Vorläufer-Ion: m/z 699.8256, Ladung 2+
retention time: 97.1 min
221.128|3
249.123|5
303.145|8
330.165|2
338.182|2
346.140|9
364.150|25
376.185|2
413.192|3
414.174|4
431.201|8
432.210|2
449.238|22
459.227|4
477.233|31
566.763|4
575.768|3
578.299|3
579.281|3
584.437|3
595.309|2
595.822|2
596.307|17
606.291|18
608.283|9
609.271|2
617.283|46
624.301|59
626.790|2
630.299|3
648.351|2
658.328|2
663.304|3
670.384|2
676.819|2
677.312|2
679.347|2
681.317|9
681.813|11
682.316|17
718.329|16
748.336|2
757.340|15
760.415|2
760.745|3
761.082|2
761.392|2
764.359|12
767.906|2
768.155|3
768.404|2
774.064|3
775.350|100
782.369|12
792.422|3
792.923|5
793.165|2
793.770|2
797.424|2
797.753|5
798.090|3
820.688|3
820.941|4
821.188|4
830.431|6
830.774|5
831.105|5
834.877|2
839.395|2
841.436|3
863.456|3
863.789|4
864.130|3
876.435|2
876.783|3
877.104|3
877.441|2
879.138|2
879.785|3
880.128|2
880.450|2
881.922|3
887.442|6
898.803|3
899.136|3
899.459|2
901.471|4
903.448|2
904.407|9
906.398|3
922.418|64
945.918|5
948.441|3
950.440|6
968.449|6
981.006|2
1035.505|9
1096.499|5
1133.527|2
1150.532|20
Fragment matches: 221.13 = a2 | 249.12 = b2 | 303.15 = y2 | 330.17 = internal TDL | 346.14 = b3-H2O | 364.15 = b3 | 376.19 = internal DLF | 413.19 = y3-H2O | 414.17 = y3-NH3 | 431.20 = y3 | 449.24 = a4 | 459.23 = b4-H2O | 477.23 = b4 | 566.76 = y9-H2O++ | 575.77 = y9++ | 596.31 = a5 | 606.29 = b5-H2O | 608.28 = b10-H2O++ | 617.28 = y4 | 624.30 = b5 | 681.32 = b6 | 718.33 = y5 | 757.34 = y6-H2O | 764.36 = b7-H2O | 775.35 = y6 | 782.37 = b7 | 904.41 = y7-H2O | 922.42 = y7 | 950.44 = b8-H2O | 968.45 = b8 | 1035.51 = y8 | 1096.50 = b9 | 1150.53 = y9
Putative peptide: FTDLFGTWQHF
Reliability: 0.99
Mods: none; Theoretical neutral mass: 1397.6404 Da; Mass error: -2.7 ppm; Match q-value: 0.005

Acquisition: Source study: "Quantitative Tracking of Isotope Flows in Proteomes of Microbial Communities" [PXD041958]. Sample conditions: organism: acid mine drainage microbial community; material: biofilm; time: time point 0; setting: laboratory bioreactor, 40 °C, aerobic. The digesting enzyme was trypsin. Fragment spectra were generated by CID and measured on LTQ Orbitrap Velos.